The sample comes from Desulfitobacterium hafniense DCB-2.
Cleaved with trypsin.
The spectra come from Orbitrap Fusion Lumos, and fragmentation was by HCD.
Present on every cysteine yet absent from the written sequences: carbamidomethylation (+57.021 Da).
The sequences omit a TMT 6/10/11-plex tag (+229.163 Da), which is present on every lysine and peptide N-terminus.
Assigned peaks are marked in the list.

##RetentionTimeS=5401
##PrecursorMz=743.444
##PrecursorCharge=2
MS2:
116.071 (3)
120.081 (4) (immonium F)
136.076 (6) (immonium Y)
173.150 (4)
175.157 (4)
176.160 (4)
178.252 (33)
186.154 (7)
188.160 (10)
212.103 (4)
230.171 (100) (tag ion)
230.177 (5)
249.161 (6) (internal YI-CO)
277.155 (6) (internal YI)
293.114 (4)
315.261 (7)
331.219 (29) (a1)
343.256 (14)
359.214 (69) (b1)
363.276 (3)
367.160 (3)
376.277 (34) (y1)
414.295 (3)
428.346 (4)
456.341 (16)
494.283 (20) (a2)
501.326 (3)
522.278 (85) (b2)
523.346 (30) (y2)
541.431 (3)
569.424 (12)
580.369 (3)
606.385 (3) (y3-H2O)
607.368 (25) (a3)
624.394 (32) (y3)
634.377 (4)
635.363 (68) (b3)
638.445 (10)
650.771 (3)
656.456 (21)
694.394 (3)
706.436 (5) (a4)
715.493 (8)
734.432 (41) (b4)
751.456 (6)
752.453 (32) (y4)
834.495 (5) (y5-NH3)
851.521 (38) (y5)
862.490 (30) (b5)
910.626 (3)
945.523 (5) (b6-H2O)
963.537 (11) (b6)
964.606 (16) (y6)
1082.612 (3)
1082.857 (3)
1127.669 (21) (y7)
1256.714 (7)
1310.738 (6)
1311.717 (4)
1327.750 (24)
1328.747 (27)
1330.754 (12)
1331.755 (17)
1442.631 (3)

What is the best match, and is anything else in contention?
EYIVQTFK
P(correct): 0.99

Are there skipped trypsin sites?
No missed cleavages.